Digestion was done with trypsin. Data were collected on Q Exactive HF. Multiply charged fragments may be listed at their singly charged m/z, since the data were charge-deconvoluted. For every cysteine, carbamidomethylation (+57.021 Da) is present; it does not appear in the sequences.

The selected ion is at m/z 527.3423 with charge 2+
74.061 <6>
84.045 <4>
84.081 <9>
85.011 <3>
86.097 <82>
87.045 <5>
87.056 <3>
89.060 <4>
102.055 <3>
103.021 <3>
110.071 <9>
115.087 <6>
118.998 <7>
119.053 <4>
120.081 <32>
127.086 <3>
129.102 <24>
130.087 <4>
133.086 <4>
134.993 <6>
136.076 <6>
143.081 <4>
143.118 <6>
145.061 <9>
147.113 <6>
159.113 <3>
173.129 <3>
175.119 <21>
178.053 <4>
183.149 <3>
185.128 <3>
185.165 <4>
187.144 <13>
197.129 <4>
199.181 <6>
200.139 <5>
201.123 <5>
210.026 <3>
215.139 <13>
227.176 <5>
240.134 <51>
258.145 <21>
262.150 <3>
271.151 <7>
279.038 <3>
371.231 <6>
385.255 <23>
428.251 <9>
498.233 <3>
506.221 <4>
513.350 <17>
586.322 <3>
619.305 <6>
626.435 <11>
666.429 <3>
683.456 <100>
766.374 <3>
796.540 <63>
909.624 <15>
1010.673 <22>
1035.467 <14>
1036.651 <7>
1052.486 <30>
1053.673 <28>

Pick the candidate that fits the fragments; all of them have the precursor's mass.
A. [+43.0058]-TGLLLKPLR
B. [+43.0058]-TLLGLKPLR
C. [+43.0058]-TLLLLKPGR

Candidate B, [+43.0058]-TLLGLKPLR.

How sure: 85%
Ion assignments:
175.119,y1 +R
385.255,y3 +PL
513.350,y4 +K
626.435,y5 +L
683.456,y6 +G
796.540,y7 +L
909.624,y8 +L
145.061,b1 +[+43.0058]-T
258.145,b2 +L
371.231,b3 +L
428.251,b4 +G
666.429,y6-NH3
240.134,b2-H2O
1053.673,prec
199.181,int LL-CO
227.176,int LL
74.061,imm. T
84.081,imm. K-NH3
86.097,imm. L/I